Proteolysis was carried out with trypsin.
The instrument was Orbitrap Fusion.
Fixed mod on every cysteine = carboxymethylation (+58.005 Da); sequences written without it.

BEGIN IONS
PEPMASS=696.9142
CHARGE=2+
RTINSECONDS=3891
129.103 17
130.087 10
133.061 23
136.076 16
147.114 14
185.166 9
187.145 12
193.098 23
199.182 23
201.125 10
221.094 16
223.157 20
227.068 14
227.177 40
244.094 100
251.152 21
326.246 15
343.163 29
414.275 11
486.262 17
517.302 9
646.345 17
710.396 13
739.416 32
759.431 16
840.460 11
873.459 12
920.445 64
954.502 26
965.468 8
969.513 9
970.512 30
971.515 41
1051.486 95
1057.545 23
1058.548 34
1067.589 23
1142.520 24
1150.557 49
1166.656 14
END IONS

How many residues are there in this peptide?
A total of 13 residues.

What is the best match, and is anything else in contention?
1) ILVLNTPNNPLGK (prob. 0.99)

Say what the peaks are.
129.103	y1-H2O
130.087	y1-NH3
147.114	y1
199.182	a2
227.177	b2
326.246	b3
414.275	y4
739.416	y7
840.460	y8
954.502	y9
1067.589	y10
1166.656	y11

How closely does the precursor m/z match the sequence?
The calculated m/z equals 696.9141; accordingly, the error equals +0.1 ppm.